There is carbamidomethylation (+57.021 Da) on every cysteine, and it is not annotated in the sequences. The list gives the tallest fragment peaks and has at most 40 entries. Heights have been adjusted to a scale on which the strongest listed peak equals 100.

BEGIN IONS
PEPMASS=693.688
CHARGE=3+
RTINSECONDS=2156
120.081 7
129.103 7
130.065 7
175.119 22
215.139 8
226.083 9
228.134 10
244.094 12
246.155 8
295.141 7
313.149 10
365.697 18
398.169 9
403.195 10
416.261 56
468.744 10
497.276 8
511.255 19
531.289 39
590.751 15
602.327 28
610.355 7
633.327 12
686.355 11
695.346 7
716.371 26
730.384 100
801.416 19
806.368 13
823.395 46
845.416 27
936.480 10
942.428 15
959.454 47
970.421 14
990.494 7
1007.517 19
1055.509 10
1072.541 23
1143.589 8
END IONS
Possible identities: {"IGPNEPSQLAINENAN(+0.98)GLAR": "99%"}
Mods: deamidation on N16
Elemental formula: C87H143N27O32
Bonds covered: 12 of 19
Residues the ladder does not order: I1-E5, P6-Q8, G17-L18
Fragment ions: y1 (175.119); NE-18 internal (226.083); IN internal (228.134); NE internal (244.094); y2 (246.155); PSQ-18 internal (295.141); PSQ internal (313.149); GPNE internal (398.169); y4 (416.261); PSQLA internal (497.276); b5 (511.255); y5 (531.289); y6 (602.327); PSQLAI internal (610.355); y7 (716.371); b8-17 (806.368); b8 (823.395); y8 (845.416); b9 (936.480); y9-17 (942.428); y9 (959.454); b10-17 (990.494); b10 (1007.517); y10-17 (1055.509); y10 (1072.541)

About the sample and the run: The sample is from Olea europaea subsp. europaea. Recorded for this sample: strain: cultivar Galega vulgar, embryogenic line; material: conditioned culture medium (secretome). The digest was prepared with trypsin. The data come from Orbitrap Exploris 240.